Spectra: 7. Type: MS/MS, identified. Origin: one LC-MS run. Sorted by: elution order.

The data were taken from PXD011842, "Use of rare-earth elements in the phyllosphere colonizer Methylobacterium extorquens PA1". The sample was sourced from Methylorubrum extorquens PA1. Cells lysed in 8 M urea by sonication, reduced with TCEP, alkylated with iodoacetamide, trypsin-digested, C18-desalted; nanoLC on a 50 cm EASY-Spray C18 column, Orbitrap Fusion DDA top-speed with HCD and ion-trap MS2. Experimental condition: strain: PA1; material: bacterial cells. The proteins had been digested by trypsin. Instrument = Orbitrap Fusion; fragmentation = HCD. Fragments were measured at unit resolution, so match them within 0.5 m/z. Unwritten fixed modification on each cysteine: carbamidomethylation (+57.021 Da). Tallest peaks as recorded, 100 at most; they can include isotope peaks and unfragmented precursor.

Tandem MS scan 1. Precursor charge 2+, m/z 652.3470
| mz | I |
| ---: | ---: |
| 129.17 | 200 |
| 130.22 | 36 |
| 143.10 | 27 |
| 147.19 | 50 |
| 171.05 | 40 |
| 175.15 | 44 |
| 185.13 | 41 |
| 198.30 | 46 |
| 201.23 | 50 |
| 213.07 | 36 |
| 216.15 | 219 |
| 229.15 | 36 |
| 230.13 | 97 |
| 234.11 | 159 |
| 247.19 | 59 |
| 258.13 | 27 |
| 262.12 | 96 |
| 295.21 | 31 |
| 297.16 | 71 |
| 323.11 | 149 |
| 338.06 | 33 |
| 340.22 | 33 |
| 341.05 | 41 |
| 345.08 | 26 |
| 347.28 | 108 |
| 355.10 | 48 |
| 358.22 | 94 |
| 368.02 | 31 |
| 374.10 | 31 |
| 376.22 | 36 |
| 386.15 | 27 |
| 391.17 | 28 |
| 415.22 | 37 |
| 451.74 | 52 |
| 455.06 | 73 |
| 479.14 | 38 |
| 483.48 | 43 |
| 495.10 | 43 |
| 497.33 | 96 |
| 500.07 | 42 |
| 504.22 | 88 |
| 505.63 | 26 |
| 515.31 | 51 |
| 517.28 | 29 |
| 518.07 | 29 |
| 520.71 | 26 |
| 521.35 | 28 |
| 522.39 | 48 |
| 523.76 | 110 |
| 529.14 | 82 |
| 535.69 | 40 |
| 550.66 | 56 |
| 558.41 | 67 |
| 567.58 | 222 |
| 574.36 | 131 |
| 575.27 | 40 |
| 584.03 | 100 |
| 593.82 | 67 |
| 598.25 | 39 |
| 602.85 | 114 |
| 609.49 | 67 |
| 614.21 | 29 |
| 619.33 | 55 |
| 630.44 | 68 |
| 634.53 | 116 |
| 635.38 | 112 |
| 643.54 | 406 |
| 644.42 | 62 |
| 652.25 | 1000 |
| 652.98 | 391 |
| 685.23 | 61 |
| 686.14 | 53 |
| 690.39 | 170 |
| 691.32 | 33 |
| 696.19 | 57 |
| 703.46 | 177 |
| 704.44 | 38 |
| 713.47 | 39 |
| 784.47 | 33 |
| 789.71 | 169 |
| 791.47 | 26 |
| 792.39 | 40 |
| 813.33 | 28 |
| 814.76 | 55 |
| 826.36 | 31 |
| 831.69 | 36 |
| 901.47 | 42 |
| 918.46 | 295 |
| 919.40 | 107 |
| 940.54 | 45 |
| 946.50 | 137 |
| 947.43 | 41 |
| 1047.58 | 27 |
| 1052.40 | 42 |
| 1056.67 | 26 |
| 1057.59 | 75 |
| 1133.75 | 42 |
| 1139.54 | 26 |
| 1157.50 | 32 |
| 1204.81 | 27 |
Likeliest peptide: VASKEVADLESR, 99%
Theoretical neutral mass: 1302.6779 Da
Backbone bonds with an ion: 11 of 11
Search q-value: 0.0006
Neutral mass: 1302.679 Da
Fragment ions: 175.15 = y1, 262.12 = y2, 391.17 = y3, 504.22 = y4, 619.33 = y5, 690.39 = y6, 789.71 = y7, 918.46 = y8, 523.76 = y9++, 1133.75 = y10, 567.58 = y10++, 1204.81 = y11, 602.85 = y11++, 171.05 = b2, 258.13 = b3, 386.15 = b4, 515.31 = b5, 614.21 = b6, 685.23 = b7, 374.10 = y3-NH3, 901.47 = y8-NH3, 497.33 = b5-H2O, 143.10 = a2, 230.13 = a3, 358.22 = a4, 643.54 = prec-H2O++, 691.32 = y6 iso1, 919.40 = y8 iso1

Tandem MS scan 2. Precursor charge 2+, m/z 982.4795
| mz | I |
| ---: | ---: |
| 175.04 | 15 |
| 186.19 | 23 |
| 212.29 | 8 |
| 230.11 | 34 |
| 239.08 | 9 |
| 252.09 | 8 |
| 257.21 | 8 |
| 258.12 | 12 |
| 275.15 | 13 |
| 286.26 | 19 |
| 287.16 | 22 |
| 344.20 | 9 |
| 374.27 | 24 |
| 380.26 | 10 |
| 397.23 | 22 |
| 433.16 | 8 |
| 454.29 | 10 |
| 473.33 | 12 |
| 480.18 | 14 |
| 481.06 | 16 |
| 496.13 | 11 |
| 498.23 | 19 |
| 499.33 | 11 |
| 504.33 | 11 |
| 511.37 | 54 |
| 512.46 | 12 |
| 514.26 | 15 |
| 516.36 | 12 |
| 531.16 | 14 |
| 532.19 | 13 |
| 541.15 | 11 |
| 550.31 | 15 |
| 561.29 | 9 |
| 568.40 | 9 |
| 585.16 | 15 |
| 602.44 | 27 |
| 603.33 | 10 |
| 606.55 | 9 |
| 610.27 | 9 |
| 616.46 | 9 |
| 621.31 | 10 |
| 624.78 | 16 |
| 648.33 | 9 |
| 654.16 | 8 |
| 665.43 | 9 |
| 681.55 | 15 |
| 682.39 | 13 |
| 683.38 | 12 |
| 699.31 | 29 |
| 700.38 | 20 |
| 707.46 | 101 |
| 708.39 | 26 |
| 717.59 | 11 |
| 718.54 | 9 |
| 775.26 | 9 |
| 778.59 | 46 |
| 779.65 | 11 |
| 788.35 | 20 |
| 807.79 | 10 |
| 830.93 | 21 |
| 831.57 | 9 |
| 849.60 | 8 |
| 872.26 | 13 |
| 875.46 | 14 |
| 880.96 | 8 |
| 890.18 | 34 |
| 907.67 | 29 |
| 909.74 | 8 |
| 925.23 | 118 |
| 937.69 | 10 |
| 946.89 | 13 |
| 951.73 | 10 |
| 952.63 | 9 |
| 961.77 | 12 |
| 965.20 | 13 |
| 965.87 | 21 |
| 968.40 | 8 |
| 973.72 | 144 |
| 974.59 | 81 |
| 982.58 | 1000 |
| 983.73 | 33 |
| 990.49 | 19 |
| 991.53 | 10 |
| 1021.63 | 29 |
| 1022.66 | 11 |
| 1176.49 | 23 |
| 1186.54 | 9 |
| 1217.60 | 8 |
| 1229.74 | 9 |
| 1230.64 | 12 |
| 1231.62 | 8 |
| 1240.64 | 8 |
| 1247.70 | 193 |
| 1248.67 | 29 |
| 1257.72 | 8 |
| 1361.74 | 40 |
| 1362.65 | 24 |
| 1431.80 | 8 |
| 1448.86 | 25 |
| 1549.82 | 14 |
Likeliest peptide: ANTQTSNPENEAPVHVQK, 99%
Theoretical neutral mass: 1962.9395 Da
Backbone bonds with an ion: 13 of 17
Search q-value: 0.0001
Neutral mass: 1962.944 Da
Fragment ions: 275.15 = y2, 374.27 = y3, 511.37 = y4, 707.46 = y6, 778.59 = y7, 907.67 = y8, 1021.63 = y9, 1247.70 = y11, 1361.74 = y12, 681.55 = y12++, 1448.86 = y13, 1549.82 = y14, 890.18 = y16++, 186.19 = b2, 287.16 = b3, 516.36 = b5, 603.33 = b6, 1186.54 = b11, 1257.72 = b12, 257.21 = y2-H2O, 258.12 = y2-NH3, 1229.74 = y11-H2O, 1230.64 = y11-NH3, 1431.80 = y13-NH3, 397.23 = b4-H2O, 498.23 = b5-H2O, 699.31 = b7-H2O, 1240.64 = b12-NH3, 973.72 = prec-H2O++, 512.46 = y4 iso1, 708.39 = y6 iso1, 779.65 = y7 iso1, 1022.66 = y9 iso1, 1231.62 = y11-NH3 iso1, 1248.67 = y11 iso1, 1362.65 = y12 iso1

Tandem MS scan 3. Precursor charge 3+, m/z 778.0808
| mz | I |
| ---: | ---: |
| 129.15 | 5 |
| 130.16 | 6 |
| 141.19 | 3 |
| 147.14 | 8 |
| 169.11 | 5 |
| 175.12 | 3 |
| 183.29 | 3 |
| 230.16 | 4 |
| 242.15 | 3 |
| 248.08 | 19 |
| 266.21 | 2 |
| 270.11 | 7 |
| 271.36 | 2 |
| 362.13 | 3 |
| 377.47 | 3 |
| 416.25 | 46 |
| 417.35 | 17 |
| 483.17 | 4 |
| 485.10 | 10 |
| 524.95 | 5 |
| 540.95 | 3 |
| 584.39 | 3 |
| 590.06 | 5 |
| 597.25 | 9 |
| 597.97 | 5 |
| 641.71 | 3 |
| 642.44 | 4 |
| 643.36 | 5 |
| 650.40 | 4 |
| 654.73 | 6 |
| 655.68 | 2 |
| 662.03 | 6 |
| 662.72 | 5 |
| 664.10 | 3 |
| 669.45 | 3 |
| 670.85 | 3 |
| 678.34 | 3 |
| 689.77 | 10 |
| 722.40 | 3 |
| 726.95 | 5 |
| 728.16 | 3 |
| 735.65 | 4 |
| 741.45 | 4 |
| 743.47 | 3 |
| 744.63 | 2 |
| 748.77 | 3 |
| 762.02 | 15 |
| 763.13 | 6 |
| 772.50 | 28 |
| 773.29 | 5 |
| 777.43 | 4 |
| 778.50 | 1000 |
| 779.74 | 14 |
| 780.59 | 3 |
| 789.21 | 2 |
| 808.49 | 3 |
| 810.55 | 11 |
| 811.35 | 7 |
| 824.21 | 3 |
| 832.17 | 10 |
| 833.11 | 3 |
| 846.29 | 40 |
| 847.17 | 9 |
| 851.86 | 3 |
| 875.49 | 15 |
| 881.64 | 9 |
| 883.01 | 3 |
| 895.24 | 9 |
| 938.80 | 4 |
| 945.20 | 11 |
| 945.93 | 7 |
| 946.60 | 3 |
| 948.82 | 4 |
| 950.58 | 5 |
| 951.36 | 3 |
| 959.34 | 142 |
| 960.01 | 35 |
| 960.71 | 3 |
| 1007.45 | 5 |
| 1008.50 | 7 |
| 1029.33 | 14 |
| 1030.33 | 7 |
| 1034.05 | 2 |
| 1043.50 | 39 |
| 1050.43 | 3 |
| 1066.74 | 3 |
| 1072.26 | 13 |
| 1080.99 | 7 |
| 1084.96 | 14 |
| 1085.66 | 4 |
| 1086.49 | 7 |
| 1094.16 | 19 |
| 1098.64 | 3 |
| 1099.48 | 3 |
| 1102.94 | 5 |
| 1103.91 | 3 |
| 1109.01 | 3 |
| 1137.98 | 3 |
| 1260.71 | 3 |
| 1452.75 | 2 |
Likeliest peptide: SIGLGRPGGRIEEEAPAPEPATK, 99%
Theoretical neutral mass: 2331.2183 Da
Backbone bonds with an ion: 8 of 22
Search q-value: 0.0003
Neutral mass: 2331.221 Da
Fragment ions: 147.14 = y1, 248.08 = y2, 416.25 = y4, 642.44 = y6, 881.64 = y9, 584.39 = b6, 662.03 = b13++, 762.02 = b15++, 846.29 = b17++, 959.34 = b19++, 1043.50 = b21++, 129.15 = y1-H2O, 1029.33 = y20-H2O++, 772.50 = prec-H2O+++, 417.35 = y4 iso1

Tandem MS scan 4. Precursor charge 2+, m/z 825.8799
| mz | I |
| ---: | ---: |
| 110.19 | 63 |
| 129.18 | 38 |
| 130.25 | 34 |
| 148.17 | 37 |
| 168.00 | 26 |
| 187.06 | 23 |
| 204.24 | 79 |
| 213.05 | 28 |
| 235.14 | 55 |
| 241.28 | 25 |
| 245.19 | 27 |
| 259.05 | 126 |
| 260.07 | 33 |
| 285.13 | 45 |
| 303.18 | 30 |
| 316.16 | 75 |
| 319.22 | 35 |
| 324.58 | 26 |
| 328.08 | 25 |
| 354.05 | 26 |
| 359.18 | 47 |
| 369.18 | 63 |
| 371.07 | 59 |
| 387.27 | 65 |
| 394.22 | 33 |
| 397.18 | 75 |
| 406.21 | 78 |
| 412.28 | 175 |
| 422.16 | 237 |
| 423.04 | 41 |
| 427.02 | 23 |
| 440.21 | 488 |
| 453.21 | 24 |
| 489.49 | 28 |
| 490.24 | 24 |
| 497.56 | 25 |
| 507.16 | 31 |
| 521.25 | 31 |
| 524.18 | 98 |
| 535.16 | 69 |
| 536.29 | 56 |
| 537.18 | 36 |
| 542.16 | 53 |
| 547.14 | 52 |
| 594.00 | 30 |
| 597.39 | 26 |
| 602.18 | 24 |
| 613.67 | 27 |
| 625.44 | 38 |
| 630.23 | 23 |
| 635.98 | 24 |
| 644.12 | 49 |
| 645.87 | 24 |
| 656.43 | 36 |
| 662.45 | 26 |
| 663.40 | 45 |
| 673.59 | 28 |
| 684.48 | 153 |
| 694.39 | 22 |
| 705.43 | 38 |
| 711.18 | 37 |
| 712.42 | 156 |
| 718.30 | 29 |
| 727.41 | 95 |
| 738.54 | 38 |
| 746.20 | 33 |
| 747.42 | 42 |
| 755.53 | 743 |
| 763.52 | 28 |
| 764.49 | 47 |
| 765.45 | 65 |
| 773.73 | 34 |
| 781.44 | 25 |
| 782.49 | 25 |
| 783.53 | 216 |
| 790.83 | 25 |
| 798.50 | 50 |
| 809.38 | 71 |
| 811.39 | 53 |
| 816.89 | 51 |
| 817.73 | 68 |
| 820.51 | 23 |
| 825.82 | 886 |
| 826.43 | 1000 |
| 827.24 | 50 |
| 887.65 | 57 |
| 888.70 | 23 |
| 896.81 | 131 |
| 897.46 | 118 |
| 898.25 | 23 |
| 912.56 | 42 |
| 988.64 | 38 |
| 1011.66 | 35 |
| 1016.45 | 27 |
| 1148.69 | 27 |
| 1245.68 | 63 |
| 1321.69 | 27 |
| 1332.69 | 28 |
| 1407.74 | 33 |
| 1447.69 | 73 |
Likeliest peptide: RAGSEEAWTWASDGK, 99%
Theoretical neutral mass: 1649.7434 Da
Backbone bonds with an ion: 8 of 14
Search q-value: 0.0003
Neutral mass: 1649.745 Da
Fragment ions: 204.24 = y2, 319.22 = y3, 406.21 = y4, 663.40 = y6, 764.49 = y7, 712.42 = y13++, 285.13 = b3, 630.23 = b6, 988.64 = b9, 1245.68 = b11, 1332.69 = b12, 1447.69 = b13, 187.06 = y2-NH3, 747.42 = y7-NH3, 817.73 = prec-NH3++

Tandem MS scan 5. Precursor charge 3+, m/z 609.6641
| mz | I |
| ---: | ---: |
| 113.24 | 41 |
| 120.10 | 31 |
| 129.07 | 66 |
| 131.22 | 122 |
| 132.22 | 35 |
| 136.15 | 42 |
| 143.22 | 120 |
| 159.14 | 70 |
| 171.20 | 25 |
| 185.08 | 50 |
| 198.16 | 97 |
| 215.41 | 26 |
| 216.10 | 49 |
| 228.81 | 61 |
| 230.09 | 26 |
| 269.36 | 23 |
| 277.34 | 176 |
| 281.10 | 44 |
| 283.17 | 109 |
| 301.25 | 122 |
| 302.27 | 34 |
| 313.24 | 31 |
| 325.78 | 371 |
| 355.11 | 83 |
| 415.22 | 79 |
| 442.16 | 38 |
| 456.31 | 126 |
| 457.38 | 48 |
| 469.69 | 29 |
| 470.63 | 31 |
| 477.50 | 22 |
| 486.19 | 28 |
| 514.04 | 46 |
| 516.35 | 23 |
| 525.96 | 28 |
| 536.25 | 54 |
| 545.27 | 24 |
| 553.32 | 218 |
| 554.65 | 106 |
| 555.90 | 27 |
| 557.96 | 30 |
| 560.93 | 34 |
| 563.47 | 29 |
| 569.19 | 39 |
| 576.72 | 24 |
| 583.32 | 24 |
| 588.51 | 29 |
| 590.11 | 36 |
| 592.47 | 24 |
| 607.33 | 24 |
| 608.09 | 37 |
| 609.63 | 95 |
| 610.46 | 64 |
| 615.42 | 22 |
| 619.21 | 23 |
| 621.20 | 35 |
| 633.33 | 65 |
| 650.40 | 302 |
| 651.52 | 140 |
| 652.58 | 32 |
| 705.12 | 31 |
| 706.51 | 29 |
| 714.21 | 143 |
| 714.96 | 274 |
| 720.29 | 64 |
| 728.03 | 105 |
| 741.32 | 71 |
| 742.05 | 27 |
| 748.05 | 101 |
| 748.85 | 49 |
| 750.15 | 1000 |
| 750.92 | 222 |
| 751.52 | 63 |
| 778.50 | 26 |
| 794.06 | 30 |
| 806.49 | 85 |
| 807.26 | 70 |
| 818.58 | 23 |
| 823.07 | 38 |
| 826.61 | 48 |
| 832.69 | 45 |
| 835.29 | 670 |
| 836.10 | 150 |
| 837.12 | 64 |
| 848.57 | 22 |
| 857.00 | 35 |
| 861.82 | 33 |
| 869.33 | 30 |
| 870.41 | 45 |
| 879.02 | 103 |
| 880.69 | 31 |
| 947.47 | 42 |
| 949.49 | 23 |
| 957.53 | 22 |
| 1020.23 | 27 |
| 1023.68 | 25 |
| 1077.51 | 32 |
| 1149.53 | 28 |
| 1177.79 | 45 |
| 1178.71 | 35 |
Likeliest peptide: ASGIAYRVEETPPPIAR, 99%
Theoretical neutral mass: 1825.9686 Da
Backbone bonds with an ion: 10 of 16
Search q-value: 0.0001
Neutral mass: 1825.970 Da
Fragment ions: 456.31 = y4, 553.32 = y5, 277.34 = y5++, 650.40 = y6, 325.78 = y6++, 751.52 = y7, 554.65 = y10++, 714.21 = y12++, 750.15 = y13++, 806.49 = y14++, 835.29 = y15++, 159.14 = b2, 216.10 = b3, 947.47 = b9, 198.16 = b3-H2O, 131.22 = a2, 301.25 = a4, 136.15 = immonium Y, 457.38 = y4 iso1, 651.52 = y6 iso1

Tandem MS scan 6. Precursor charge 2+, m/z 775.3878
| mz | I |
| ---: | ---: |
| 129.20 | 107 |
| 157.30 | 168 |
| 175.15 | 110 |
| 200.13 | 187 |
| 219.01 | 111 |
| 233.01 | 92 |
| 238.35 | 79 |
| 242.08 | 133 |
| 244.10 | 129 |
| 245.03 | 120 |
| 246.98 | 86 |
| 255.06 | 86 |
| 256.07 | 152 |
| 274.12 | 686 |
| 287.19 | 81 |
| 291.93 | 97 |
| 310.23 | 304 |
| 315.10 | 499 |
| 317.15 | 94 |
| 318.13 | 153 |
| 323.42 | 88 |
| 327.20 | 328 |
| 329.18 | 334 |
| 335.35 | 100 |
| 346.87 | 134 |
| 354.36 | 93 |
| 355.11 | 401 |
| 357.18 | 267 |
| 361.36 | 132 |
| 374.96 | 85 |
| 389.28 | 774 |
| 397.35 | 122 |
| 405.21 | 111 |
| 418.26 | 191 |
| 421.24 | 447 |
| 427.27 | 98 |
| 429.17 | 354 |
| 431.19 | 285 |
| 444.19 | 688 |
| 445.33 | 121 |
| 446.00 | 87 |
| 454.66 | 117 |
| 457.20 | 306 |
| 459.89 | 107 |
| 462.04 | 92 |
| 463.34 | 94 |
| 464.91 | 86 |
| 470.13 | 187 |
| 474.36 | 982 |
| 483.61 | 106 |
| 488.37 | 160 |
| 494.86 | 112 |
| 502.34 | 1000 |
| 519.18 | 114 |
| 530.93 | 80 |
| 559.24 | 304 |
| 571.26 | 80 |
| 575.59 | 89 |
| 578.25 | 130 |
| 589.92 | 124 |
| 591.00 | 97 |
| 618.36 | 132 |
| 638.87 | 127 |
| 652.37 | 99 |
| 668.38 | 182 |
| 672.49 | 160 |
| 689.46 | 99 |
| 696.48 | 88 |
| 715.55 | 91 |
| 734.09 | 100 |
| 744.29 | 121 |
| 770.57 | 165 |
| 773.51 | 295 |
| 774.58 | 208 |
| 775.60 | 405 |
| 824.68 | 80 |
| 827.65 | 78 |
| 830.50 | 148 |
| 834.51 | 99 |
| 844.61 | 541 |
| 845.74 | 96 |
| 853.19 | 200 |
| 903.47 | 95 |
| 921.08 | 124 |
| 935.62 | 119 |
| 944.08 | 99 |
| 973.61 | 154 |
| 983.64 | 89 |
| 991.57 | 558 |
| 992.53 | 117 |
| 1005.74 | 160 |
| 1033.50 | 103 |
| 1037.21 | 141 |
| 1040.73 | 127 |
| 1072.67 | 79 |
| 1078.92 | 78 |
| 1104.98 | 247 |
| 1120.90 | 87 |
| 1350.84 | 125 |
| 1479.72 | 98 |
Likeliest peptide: AQDMLFATLDPTAR, 99%
Theoretical neutral mass: 1548.7606 Da
Backbone bonds with an ion: 7 of 13
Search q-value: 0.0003
Neutral mass: 1548.761 Da
Fragment ions: 175.15 = y1, 444.19 = y4, 672.49 = y6, 844.61 = y8, 991.57 = y9, 618.36 = y11++, 1350.84 = y12, 200.13 = b2, 315.10 = b3, 427.27 = y4-NH3, 827.65 = y8-NH3, 429.17 = b4-NH3, 689.46 = b6-NH3, 287.19 = a3, 418.26 = a4, 559.24 = y5 or b5, 973.61 = b9-H2O or y9-H2O, 445.33 = y4 iso1, 845.74 = y8 iso1, 992.53 = y9 iso1

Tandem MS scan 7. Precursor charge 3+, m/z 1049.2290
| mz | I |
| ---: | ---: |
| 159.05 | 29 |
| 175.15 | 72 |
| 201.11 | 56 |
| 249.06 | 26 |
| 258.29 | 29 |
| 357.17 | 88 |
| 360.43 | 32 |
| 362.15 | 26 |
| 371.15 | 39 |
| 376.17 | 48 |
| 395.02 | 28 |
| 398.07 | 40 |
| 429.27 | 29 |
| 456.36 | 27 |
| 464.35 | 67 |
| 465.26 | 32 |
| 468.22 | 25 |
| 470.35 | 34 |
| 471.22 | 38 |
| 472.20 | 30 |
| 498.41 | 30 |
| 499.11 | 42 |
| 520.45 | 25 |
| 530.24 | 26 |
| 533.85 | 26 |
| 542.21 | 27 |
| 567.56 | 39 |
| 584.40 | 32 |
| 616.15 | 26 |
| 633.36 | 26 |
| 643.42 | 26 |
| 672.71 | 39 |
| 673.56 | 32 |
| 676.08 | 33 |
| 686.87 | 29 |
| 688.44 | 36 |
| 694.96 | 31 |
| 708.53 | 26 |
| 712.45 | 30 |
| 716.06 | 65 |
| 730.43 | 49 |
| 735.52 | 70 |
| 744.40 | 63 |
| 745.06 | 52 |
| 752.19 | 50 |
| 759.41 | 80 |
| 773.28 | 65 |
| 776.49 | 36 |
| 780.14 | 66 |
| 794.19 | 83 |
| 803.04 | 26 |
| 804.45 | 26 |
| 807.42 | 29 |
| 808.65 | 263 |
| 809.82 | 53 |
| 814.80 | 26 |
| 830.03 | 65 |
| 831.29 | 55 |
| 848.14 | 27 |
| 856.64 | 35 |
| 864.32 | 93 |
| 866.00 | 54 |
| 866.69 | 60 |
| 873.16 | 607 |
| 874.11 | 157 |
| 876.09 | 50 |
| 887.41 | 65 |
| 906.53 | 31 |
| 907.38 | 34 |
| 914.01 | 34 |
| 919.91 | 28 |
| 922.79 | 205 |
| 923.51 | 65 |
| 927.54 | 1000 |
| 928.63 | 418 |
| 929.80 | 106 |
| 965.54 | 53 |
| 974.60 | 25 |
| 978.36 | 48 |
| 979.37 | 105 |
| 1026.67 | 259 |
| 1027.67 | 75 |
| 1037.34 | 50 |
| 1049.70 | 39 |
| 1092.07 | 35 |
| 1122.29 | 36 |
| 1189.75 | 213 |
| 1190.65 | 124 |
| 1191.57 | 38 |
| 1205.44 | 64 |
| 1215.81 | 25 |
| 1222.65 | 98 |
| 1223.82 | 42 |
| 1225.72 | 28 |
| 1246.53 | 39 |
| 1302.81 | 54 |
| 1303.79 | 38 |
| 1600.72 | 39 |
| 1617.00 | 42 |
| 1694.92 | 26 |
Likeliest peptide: LAWQLGGEHVPAEVGAEVLYVPASAAELIR, 99%
Theoretical neutral mass: 3144.6608 Da
Backbone bonds with an ion: 11 of 29
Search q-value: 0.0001
Neutral mass: 3144.665 Da
Fragment ions: 175.15 = y1, 530.24 = y4, 759.41 = y7, 927.54 = y9, 1026.67 = y10, 1189.75 = y11, 1302.81 = y12, 830.03 = y16++, 371.15 = b3, 808.65 = b16++, 873.16 = b17++, 922.79 = b18++, 974.60 = b9-H2O, 864.32 = b17-H2O++ or b17-NH3++, 979.37 = b19++ or y19++, 159.05 = immonium W, 928.63 = y9 iso1, 1027.67 = y10 iso1, 1190.65 = y11 iso1, 1303.79 = y12 iso1